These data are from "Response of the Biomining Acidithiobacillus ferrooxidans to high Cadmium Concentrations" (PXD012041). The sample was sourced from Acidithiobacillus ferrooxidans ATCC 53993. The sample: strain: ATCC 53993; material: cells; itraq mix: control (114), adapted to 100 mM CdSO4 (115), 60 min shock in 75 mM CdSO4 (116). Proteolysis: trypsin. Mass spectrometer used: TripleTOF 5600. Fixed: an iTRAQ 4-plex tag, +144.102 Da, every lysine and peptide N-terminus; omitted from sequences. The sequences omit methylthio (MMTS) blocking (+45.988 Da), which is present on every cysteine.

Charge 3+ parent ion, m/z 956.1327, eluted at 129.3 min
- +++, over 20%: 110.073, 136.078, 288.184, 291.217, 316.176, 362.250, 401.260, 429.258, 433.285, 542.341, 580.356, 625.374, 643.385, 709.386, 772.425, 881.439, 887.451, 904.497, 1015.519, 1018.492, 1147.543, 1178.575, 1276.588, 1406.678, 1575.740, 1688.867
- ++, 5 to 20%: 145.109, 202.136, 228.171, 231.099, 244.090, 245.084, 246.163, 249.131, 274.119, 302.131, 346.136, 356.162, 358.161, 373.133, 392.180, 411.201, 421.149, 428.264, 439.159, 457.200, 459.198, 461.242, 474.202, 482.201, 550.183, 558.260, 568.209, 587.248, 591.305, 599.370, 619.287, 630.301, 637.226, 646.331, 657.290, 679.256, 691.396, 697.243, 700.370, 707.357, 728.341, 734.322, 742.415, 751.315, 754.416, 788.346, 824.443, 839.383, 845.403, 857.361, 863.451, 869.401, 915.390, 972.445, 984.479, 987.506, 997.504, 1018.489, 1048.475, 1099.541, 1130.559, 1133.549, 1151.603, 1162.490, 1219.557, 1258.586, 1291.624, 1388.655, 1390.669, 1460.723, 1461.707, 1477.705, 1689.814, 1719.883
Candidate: GNILTEDQYLDALEEHGDEFAAK 99%
Mods: only the fixed ones; Backbone bonds with an ion: 21 of 22; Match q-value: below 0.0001; From protein: DNA-directed RNA polymerase subunit beta' (rpoC, B7J461); Protein positions: 157-179; Taxon: Acidithiobacillus ferrooxidans; Neutral mass: 2865.376 Da; Residues whose order the peaks leave open: G1-N2
Peak labels: 291.217 [y1]; 362.250 [y2]; 433.285 [y3]; 580.356 [y4]; 709.386 [y5]; 824.443 [y6]; 881.439 [y7]; 1018.492 [y8]; 1147.543 [y9]; 1276.588 [y10]; 1460.723 [y12]; 1575.740 [y13]; 1219.557 [y20(2+)]; 316.176 [b2]; 429.258 [b3]; 542.341 [b4]; 643.385 [b5]; 772.425 [b6]; 887.451 [b7]; 1015.519 [b8]; 1178.575 [b9]; 1406.678 [b11]; 1477.705 [b12]; 1719.883 [b14]; 691.396 [y5-H2O]; 863.451 [y7-H2O]; 1258.586 [y10-H2O]; 625.374 [b5-H2O]; 754.416 [b6-H2O]; 997.504 [b8-H2O]; 1388.655 [b11-H2O]; 984.479 [b16-H2O(2+)]; 288.184 [a2]; 401.260 [a3]; 231.099 [int. TE]; 244.090 [int. DQ]; 373.133 [int. EDQ]; 392.180 [int. YLD]; 110.073 [imm H]; 136.078 [imm Y]; 145.109 [cleaved tag]